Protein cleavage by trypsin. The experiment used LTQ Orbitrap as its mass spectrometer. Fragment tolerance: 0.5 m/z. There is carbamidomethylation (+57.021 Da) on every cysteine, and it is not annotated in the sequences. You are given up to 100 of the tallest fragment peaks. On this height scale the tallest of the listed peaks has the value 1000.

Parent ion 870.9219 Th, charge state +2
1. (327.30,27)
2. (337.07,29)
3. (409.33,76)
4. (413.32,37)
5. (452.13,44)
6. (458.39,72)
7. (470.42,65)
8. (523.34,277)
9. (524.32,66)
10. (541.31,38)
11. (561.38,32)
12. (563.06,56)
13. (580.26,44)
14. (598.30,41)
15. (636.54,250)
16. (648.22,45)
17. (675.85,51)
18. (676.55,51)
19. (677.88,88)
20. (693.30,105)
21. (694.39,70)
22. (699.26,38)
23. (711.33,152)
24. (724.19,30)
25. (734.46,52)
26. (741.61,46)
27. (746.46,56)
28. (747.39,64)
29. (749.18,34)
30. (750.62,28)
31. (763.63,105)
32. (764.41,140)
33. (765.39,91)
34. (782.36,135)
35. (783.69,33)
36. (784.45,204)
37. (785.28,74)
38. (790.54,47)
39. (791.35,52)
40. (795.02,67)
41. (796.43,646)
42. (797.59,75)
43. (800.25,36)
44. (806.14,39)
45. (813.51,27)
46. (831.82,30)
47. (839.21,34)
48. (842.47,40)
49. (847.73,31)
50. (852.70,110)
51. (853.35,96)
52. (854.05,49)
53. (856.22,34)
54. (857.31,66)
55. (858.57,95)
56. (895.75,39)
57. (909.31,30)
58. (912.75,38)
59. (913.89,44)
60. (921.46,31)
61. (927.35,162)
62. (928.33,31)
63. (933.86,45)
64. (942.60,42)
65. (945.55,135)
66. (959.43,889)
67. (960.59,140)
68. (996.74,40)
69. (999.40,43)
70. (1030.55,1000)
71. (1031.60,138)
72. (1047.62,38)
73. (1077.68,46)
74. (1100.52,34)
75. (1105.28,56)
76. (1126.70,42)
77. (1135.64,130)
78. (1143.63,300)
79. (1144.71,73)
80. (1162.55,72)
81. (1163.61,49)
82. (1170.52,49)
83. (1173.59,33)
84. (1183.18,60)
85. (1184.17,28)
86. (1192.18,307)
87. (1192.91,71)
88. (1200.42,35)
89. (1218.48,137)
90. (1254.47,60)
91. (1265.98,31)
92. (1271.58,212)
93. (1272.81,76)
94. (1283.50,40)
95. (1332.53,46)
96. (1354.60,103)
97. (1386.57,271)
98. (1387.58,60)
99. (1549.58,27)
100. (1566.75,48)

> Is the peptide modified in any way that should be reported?
No, there is none to report.

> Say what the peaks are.
a4 (327.30) | b4-H2O (337.07) | y3 (409.33) | b5-H2O (452.13) | b5 (470.42) | y4 (523.34) | y4 iso1 (524.32) | b6-H2O (580.26) | b6 (598.30) | y5 or y10^2 (636.54) | b7-H2O (693.30) | b7 (711.33) | b8-H2O (764.41) | b8 (782.36) | y6 (796.43) | y6 iso1 (797.59) | b9-H2O (927.35) | b9 (945.55) | y7 (959.43) | y7 iso1 (960.59) | y8 (1030.55) | y8 iso1 (1031.60) | y9 (1143.63) | y9 iso1 (1144.71) | b11 (1218.48) | y10 (1271.58) | b12 (1332.53) | y11 (1386.57) | y11 iso1 (1387.58) | b14 (1566.75)

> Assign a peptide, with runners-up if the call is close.
GPSIDQLAYCINSFR
Conf.: 99%